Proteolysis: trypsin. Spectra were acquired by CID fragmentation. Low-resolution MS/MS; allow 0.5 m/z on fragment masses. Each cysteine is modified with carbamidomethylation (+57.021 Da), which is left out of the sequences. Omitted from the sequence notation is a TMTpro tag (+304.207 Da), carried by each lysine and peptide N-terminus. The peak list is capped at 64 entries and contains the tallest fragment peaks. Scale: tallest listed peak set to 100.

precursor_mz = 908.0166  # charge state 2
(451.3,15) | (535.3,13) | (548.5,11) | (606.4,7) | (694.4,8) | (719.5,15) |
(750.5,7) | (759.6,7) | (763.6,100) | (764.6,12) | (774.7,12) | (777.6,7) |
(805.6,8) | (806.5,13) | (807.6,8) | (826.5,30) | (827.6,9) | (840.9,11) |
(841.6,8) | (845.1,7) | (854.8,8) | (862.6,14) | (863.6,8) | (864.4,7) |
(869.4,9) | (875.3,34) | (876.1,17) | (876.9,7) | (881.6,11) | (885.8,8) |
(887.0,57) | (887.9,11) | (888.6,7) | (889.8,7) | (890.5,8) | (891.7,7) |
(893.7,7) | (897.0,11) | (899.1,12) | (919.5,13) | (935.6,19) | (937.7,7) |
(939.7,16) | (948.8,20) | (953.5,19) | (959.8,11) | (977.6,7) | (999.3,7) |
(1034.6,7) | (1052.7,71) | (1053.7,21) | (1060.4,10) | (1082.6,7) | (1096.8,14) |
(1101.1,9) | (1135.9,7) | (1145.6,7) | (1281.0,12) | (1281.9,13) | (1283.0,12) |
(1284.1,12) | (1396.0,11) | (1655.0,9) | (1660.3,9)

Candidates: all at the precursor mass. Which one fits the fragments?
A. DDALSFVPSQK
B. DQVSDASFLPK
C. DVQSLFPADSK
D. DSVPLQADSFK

Answer: A

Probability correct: 0.99
Fragment matches: 451.3 [y1], 535.3 [b2], 606.4 [b3], 719.5 [b4], 763.6 [y4], 764.6 [y4 M+1], 806.5 [b5], 807.6 [b5 M+1], 862.6 [y5], 863.6 [y5 M+1], 899.1 [parent-H2O(2+)], 935.6 [b6-H2O], 953.5 [b6], 1034.6 [b7-H2O], 1052.7 [b7], 1053.7 [b7 M+1], 1096.8 [y7], 1281.0 [y9], 1396.0 [y10]